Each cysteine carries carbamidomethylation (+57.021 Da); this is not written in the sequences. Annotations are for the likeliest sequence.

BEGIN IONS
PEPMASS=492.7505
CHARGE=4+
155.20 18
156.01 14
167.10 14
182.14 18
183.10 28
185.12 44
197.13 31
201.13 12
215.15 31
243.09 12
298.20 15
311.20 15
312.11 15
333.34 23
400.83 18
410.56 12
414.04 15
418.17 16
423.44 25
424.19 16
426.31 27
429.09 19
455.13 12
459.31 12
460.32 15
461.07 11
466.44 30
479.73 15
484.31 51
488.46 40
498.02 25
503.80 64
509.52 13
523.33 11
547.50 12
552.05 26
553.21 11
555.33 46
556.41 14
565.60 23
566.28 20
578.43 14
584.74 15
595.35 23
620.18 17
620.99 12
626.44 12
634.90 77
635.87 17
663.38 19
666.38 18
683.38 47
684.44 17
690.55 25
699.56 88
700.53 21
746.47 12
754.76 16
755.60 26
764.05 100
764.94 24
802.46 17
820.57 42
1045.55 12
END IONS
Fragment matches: 185.12 -> y1 +R[+10.0083], 298.20 -> y2 +L, 426.31 -> y3 +Q, 555.33 -> y4 +E, 683.38 -> y5 +Q, 1045.55 -> y8 +PQH, 523.33 -> y8^2, 634.90 -> y10^2 +GR[+10.0083], 699.56 -> y11^2 +E, 764.05 -> y12^2 +E, 167.10 -> y1-H2O, 666.38 -> y5-NH3, 802.46 -> y6-H2O, 182.14 -> b2-H2O, 183.10 -> b2-NH3, 311.20 -> b3-H2O, 820.57 -> y13^2 or y6, 488.46 -> prec-H2O^4, 556.41 -> y4 iso1, 684.44 -> y5 iso1
Suggested sequence: QAELEEGR[+10.0083]PQHQEQLR[+10.0083]
Confidence in the match: 99%
PTMs: a heavy SILAC label on R8 and a heavy SILAC label on R16; Monoisotopic mass: 1966.9724 Da; Share of listed intensity explained: 44%; Bond coverage: 9 of 15; Source protein: Golgi integral membrane protein 4 (GOLIM4, O00461); Precursor neutral mass: 1966.973 Da

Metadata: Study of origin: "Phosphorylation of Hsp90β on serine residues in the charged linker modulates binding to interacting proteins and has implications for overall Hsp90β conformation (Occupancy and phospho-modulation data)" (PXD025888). Source species: Homo sapiens. Data were collected on Orbitrap Fusion. Fragments were measured at unit resolution, so match them within 0.5 m/z.